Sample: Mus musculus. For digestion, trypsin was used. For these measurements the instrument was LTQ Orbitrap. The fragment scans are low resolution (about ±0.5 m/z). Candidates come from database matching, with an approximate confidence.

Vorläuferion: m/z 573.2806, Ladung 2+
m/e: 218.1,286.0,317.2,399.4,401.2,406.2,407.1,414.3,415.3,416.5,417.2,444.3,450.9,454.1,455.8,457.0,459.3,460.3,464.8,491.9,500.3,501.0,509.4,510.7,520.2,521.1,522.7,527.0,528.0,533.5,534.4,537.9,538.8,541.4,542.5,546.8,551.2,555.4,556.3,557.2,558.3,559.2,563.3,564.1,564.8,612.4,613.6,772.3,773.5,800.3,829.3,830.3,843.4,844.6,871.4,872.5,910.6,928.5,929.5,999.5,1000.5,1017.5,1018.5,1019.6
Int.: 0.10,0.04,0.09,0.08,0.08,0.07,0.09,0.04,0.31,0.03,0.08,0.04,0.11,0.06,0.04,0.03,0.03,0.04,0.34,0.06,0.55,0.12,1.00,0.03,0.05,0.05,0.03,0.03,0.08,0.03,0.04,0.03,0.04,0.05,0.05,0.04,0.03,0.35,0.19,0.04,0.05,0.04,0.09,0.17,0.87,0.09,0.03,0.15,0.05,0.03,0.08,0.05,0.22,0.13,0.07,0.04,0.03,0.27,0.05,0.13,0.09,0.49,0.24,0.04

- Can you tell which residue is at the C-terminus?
  That is lysine (K).

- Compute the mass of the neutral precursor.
  From (m/z − 1.00728) × 2 we get 1144.547 Da.

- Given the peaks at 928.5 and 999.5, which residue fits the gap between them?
  The observed gap, 71.0, agrees with the residue mass of alanine (A), 71.0.

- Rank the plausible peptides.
  KC[Propionamide]AC[Carbamidomethyl]ASHVAK 0.90

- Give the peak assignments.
  218.1: y2, 286.0: b2-NH3, 317.2: y3, 415.3: b7^2+, 464.8: b8^2+, 500.3: b9^2+ or y9-H2O^2+, 509.4: y9^2+, 541.4: y5, 564.1: precursor-H2O^2+, 612.4: y6, 613.6: y6 isotope, 772.3: y7, 773.5: y7 isotope, 829.3: b7, 830.3: b7 isotope, 843.4: y8, 844.6: y8 isotope, 928.5: b8, 929.5: b8 isotope, 999.5: b9, 1000.5: b9 isotope, 1017.5: y9, 1018.5: y9 isotope

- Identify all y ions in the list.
  y2, y3, y5, y6, y7, y8 and y9.

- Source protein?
  Drebrin (Dbn1, Q9QXS6), residues 95 to 104.

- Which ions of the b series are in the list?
  b7, b8 and b9.